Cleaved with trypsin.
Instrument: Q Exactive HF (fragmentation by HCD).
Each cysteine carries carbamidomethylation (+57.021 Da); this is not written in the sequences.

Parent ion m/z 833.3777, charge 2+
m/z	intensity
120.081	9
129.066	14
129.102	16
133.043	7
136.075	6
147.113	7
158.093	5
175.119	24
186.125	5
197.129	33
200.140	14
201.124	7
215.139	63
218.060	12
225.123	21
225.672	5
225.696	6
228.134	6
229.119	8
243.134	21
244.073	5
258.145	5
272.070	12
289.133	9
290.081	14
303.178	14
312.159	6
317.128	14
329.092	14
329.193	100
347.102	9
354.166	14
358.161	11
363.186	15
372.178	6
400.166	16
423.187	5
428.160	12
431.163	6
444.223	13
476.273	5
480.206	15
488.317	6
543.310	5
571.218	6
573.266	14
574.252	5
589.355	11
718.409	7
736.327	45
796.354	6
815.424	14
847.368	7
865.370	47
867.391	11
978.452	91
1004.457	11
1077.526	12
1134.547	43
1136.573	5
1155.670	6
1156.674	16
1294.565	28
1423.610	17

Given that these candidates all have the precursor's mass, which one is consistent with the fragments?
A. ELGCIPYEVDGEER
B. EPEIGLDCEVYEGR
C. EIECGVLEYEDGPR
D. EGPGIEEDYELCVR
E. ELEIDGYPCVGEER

Selected: C, EIECGVLEYEDGPR.

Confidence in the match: confident
What each peak is: 133.04 C(cam) immonium | 136.08 Y immonium | 158.09 y1-NH3 | 175.12 y1 | 215.14 a2 | 218.06 CG internal | 225.12 b2-H2O | 243.13 b2 | 272.07 EC-H2O internal | 290.08 EC internal | 317.13 CGV internal | 329.09 ECG-H2O internal | 329.19 y3 | 347.10 ECG internal | 354.17 b3-H2O | 372.18 b3 | 444.22 y4 | 571.22 b5-H2O | 573.27 y5 | 736.33 y6 | 847.37 y7-H2O | 865.37 y7 | 978.45 y8 | 1077.53 y9 | 1134.55 y10 | 1294.57 y11 | 1423.61 y12